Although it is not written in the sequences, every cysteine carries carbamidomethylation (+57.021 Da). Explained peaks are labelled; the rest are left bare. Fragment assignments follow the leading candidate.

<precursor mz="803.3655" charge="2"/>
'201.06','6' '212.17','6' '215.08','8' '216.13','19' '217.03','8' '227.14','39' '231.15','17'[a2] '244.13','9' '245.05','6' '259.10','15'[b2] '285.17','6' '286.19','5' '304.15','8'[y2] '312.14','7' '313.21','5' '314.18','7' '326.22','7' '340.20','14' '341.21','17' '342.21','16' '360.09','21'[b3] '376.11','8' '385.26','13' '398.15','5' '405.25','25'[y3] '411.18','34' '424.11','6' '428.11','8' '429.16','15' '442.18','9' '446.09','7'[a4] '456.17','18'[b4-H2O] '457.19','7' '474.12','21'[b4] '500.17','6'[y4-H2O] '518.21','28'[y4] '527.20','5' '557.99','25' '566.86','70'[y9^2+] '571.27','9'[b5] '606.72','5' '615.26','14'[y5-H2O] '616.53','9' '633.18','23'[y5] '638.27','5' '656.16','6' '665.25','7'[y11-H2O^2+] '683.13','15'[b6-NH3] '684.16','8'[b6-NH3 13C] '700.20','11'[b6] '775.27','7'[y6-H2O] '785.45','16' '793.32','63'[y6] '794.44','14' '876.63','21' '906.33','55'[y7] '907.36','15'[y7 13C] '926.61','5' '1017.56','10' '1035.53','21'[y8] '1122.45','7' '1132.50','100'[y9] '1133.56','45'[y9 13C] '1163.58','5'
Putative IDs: {"(pyro)-QFTNPELCDITER": 0.99}
Molecular formula: C68H104N18O25S; Precursor mass error: +1.5 ppm; Bond coverage: 10 of 12; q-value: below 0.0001; Source protein: Methylthioribose kinase (mtnK, O31663); Position in protein: 167-179; Taxon: Bacillus subtilis

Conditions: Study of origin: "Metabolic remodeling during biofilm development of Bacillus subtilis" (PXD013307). This sample is of Bacillus subtilis subsp. subtilis NCIB 3610 = ATCC 6051 = DSM 10 origin. Experimental condition: strain: NCIB 3610; material: pellicle biofilm cells; time: 32 h. Enzyme used for proteolysis: trypsin. Fragment ions were generated by HCD. Fragment masses are of low resolution, good to about 0.5 m/z.